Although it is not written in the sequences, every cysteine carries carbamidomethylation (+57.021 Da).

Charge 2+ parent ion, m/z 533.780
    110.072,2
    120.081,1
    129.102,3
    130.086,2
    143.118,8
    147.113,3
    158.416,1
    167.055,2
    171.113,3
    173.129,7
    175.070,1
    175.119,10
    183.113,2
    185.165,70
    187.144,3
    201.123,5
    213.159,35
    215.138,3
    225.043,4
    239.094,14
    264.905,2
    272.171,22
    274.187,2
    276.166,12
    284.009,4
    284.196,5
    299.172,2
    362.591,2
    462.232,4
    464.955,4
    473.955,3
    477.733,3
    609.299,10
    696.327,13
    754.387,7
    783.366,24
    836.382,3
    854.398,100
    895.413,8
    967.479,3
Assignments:
175.119,y(1)
276.166,y(2)
462.232,y(4)
609.299,y(5)
696.327,y(6)
783.366,y(7)
854.398,y(8)
967.479,y(9)
213.159,b(2)
284.196,b(3)
836.382,y(8)-H2O
185.165,a(2)
175.070,internal SS
120.081,F immonium
Candidates, best first:
1. VIASSFGQ[+0.9840]TR | 0.99
Mods: deamidation on Q8 | Formula: C46H75N13O16 | Cleavages seen: 8 of 9 | Source protein: Arginase-2, mitochondrial (ARG2, P78540) | Protein's organism: Homo sapiens | Observed mass: 1065.545 Da | Stretches of unproven order: G7-Q8

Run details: The material is from Homo sapiens. Ions fragmented via HCD.